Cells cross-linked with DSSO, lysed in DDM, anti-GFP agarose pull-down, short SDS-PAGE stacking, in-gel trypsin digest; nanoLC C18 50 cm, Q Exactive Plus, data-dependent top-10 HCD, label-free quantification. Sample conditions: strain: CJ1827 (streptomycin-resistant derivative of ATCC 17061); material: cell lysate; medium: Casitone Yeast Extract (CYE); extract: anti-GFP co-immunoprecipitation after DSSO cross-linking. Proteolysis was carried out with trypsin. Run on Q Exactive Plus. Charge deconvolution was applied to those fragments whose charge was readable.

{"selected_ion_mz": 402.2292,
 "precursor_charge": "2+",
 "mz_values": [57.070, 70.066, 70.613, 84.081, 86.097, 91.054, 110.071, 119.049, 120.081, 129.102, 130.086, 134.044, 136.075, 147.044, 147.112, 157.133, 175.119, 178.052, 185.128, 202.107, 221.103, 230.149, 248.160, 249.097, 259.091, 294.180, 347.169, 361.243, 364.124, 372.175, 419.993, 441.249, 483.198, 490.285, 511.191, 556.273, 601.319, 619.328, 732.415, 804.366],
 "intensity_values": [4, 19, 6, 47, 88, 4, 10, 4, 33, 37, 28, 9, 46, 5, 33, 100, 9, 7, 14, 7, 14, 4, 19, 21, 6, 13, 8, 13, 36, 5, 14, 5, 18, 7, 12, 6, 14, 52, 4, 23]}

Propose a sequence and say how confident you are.
AIEELTK (firm, 99%)

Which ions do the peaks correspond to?
  147.112 y1
  248.160 y2
  361.243 y3
  490.285 y4
  619.328 y5
  732.415 y6
  185.128 b2
  129.102 y1-H2O
  130.086 y1-NH3
  230.149 y2-H2O
  601.319 y5-H2O
  157.133 a2
  259.091 EE internal
  372.175 IEE internal
  84.081 imm K-NH3
  86.097 imm L/I